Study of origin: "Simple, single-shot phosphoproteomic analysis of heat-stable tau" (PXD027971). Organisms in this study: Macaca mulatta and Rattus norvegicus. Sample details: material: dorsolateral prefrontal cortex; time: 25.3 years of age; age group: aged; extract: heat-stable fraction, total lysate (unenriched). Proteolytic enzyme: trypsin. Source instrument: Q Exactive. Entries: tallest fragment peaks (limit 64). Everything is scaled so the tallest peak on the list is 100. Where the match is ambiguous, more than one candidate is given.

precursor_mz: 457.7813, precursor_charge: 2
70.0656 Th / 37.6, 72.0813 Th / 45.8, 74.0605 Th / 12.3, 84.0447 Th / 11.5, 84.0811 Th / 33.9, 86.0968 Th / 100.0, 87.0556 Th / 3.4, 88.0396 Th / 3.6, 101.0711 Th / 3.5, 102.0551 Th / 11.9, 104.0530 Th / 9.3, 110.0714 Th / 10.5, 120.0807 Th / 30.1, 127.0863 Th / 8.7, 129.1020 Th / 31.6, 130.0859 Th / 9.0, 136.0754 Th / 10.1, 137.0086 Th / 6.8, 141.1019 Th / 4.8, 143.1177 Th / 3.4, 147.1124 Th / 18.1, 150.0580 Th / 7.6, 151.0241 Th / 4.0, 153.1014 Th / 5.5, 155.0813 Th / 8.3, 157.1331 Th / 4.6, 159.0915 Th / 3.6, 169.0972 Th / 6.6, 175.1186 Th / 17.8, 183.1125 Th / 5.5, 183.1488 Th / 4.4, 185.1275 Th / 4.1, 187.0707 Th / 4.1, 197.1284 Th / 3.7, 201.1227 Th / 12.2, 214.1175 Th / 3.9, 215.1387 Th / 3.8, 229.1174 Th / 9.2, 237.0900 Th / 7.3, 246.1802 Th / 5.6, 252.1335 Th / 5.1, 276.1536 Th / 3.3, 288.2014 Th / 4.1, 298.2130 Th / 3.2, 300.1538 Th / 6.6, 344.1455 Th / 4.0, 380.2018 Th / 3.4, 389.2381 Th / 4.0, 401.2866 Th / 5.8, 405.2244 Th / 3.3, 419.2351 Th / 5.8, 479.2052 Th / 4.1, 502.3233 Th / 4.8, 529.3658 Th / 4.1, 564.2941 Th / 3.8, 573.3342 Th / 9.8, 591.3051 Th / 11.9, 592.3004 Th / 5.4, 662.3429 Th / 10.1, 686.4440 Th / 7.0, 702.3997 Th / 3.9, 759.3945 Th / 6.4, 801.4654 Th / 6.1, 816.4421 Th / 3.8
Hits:
- LDALLLEK 0.50
- LDAILLEK 0.50
Labelled peaks for the leading candidate: y1+ (147.1124) | y2+ (276.1536) | y3+ (389.2381) | y4+ (502.3233) | y6+ (686.4440) | y7+ (801.4654) | b2+ (229.1174) | b3+ (300.1538) | y1-H2O+ (129.1020) | y1-NH3+ (130.0859) | a2+ (201.1227) | internal-ALL (298.2130) | imm E-H2O (84.0447) | imm K-NH3 (84.0811) | imm L/I (86.0968) | imm D (88.0396) | imm E (102.0551)